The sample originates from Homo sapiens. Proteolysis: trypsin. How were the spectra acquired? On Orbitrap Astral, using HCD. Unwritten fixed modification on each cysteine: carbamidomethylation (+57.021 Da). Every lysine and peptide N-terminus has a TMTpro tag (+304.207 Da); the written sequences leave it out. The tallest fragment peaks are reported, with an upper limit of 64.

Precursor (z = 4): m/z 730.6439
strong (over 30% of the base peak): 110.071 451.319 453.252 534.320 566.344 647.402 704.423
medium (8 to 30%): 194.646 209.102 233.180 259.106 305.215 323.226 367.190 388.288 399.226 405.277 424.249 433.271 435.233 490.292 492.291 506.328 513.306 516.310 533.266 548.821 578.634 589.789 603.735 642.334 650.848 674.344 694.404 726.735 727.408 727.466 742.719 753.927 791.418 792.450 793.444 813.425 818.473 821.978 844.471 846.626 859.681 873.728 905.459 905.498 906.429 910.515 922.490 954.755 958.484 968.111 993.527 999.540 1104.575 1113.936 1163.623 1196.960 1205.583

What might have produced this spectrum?
QTIGNSCGTIGLIHAVANNQDK
Chance of being right: 0.99

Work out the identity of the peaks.
y1 = 451.319; b3 = 647.402; b2 = 534.320; imm(H) = 110.071; y2 = 566.344; b4 = 704.423; b1 = 433.271; y9^2+ = 650.848; y6 = 993.527; b17^2+ = 999.540; b5 = 818.473; y4-NH3 = 791.418; cleaved tag = 305.215; y9-NH3^2+ = 642.334; a2 = 506.328; y5 = 922.490; y12^2+ = 792.450; y8 = 1163.623; int(HA) = 209.102; y3 = 694.404; b19-H2O^2+ = 1104.575; y5-NH3 = 905.459; a1 = 405.277; b6 = 905.498; b2-H2O = 516.310; b9-H2O = 1205.583